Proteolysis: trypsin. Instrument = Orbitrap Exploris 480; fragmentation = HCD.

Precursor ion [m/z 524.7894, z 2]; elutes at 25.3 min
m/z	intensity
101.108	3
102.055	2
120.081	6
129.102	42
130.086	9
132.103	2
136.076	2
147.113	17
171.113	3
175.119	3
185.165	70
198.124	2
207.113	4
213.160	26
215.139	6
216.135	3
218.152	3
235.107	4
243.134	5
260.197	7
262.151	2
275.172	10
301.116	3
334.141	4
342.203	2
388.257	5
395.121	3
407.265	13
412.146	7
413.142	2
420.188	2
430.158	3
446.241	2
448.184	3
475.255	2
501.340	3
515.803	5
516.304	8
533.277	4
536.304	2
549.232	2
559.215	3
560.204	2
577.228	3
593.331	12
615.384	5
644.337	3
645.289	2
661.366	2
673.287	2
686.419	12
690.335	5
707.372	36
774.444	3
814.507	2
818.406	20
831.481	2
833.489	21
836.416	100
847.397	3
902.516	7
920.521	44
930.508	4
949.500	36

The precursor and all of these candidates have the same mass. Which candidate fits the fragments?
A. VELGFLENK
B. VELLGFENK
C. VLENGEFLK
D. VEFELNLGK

(C)
Matching b and y ions: 5 for A, 5 for B, 11 for C and 4 for D.

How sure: 99%
Peak labels:
* 101.108 = imm(K)
* 102.055 = imm(E)
* 120.081 = imm(F)
* 129.102 = y1-H2O
* 130.086 = y1-NH3
* 147.113 = y1
* 185.165 = a2
* 213.160 = b2
* 215.139 = int. LE-CO
* 243.134 = int. LE
* 260.197 = y2
* 301.116 = int. ENG
* 334.141 = int. GEF
* 342.203 = b3
* 407.265 = y3
* 430.158 = int. ENGE
* 448.184 = int. NGEF
* 475.255 = y8++
* 536.304 = y4
* 593.331 = y5
* 707.372 = y6
* 818.406 = y7-H2O
* 836.416 = y7
* 949.500 = y8